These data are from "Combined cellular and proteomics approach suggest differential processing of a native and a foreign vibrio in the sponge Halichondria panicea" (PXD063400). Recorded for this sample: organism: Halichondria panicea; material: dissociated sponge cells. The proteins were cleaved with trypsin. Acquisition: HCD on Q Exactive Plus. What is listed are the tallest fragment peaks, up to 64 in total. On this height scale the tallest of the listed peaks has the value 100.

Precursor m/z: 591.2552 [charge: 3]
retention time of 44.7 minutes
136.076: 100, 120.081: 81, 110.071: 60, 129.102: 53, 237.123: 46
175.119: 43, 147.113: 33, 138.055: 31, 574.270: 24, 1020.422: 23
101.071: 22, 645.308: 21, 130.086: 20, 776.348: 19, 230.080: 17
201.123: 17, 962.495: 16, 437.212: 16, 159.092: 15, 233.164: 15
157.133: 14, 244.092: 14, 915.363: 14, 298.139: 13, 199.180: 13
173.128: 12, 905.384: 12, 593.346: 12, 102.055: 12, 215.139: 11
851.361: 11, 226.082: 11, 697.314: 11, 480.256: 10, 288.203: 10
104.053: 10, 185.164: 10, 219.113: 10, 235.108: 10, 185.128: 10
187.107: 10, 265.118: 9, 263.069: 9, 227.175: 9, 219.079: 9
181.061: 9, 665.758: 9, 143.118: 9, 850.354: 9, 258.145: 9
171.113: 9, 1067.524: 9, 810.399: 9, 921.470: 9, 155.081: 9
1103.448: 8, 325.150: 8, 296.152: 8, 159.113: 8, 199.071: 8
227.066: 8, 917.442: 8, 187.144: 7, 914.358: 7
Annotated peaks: [(136.076, "Y immonium"), (120.081, "F immonium"), (110.071, "H immonium"), (175.119, "y1"), (574.270, "y4"), (1020.422, "y8"), (101.071, "a1"), (645.308, "y5"), (776.348, "y6"), (437.212, "y3"), (244.092, "b2"), (905.384, "y7"), (102.055, "E immonium"), (226.082, "b2-H2O"), (104.053, "M immonium"), (219.113, "y3^2"), (263.069, "int M[Oxidation]D"), (665.758, "y10^2"), (1103.448, "y9-CH4SO"), (325.150, "b3-H2O"), (227.066, "b2-NH3")]
Best hit: QDVVYM[Oxidation]DEMAHFDR, near certain
Mods: oxidation on M6
Formula: C75H110N20O26S2
Mass error: +5.4 ppm
Intensity explained: 47%
Cleavages seen: 9 of 13
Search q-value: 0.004
Termini: one end was not made by the enzyme
Order not fixed by the main ion series: Q1-D2, Y5-M6, F12-D13